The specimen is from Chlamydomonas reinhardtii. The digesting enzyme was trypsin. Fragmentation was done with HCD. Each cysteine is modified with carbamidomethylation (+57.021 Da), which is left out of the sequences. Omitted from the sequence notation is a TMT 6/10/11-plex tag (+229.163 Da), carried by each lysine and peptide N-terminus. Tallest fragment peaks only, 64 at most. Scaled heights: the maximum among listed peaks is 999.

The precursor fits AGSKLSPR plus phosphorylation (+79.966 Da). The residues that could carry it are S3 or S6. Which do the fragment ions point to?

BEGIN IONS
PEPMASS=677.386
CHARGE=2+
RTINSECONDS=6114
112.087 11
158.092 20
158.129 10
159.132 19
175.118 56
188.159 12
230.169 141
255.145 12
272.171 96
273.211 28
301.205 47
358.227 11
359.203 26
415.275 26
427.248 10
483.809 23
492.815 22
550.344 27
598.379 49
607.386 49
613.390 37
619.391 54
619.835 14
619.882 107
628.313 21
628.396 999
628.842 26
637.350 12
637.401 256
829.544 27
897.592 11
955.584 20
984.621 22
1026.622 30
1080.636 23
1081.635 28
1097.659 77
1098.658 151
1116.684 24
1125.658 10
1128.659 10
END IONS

S3 is the modified position, so the peptide reads AGS[+79.9663]KLSPR. Localization to S3 is in line with y3 at 359.203, y5^2 at 415.275 and y5 at 829.544; localization to S6 is not.

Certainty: 99%
Labelled peaks:
y1: 175.118
y2: 272.171
y3: 359.203
y5: 829.544
y5^2: 415.275
b1: 301.205
b2: 358.227
y1-17: 158.092
y2-17: 255.145
y7-98: 955.584
b3-98: 427.248
b5-98: 897.592
b6-98: 984.621
b6-98^2: 492.815
a1: 273.211
precursor-98^2: 628.396
immonium R-17: 112.087
whole tag: 230.169